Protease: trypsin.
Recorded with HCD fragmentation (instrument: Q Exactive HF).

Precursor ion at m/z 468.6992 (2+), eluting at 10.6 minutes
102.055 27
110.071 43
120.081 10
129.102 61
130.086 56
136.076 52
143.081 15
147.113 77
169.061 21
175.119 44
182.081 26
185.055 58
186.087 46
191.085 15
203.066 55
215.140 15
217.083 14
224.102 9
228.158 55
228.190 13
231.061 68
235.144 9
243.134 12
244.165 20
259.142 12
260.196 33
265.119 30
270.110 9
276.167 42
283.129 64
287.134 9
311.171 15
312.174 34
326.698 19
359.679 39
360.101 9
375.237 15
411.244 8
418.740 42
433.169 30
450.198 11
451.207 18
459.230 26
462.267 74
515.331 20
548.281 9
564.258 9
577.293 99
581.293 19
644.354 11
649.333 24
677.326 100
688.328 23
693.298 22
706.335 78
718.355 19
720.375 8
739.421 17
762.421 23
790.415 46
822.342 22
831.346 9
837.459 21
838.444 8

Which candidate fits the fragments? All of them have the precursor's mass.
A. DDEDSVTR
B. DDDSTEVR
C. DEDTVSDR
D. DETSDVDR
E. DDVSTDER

A fits best.

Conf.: high
Annotation: immonium E 102.055, y1 175.119, a2 203.066, b2 231.061, y2-17 259.142, y2 276.167, b3 360.101, y3 375.237, y4 462.267, y5 577.293, y6-18 688.328, y6 706.335